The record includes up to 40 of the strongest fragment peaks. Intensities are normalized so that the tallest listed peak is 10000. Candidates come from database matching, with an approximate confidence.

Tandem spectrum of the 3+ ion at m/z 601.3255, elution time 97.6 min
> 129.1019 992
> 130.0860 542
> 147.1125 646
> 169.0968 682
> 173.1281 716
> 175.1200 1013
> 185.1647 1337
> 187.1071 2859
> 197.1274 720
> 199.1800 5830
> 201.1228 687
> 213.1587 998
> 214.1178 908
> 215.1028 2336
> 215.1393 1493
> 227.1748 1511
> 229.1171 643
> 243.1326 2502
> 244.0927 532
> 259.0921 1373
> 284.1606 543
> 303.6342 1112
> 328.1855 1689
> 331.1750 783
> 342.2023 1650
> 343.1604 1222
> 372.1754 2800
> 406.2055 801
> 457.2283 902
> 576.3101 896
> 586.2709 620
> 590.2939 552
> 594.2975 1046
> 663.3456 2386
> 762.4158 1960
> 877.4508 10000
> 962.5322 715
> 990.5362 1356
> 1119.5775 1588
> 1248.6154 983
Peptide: ILDVLEEIPK[+58.0055]NAAYR (more likely than not, 75%); else other (less likely, 25%)
Observed mass: 1800.955 Da
Peaks accounted for:
> 129.1019 992 n/a
> 130.0860 542 n/a
> 147.1125 646 n/a
> 169.0968 682 n/a
> 173.1281 716 n/a
> 175.1200 1013 y1
> 185.1647 1337 internal VL-CO
> 187.1071 2859 internal DV-CO
> 197.1274 720 n/a
> 199.1800 5830 a2
> 201.1228 687 internal LD-CO
> 213.1587 998 internal VL
> 214.1178 908 n/a
> 215.1028 2336 internal DV
> 215.1393 1493 internal LE-CO
> 227.1748 1511 b2
> 229.1171 643 internal LD
> 243.1326 2502 internal LE
> 244.0927 532 n/a
> 259.0921 1373 internal EE
> 284.1606 543 internal PK[+58.0055]
> 303.6342 1112 n/a
> 328.1855 1689 internal LDV
> 331.1750 783 n/a
> 342.2023 1650 b3
> 343.1604 1222 n/a
> 372.1754 2800 internal LEE
> 406.2055 801 n/a
> 457.2283 902 internal DVLE
> 576.3101 896 n/a
> 586.2709 620 n/a
> 590.2939 552 n/a
> 594.2975 1046 y5
> 663.3456 2386 n/a
> 762.4158 1960 n/a
> 877.4508 10000 y7
> 962.5322 715 n/a
> 990.5362 1356 y8
> 1119.5775 1588 y9
> 1248.6154 983 y10

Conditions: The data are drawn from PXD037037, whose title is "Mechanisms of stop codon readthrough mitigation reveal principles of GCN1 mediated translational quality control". Species in the dataset: Caenorhabditis elegans and Homo sapiens. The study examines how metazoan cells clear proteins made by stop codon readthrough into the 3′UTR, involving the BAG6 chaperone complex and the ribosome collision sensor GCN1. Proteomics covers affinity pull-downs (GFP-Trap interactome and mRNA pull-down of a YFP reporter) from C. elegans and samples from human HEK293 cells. Protease for the digest: trypsin. Fragment spectra were generated by HCD and measured on Q Exactive HF.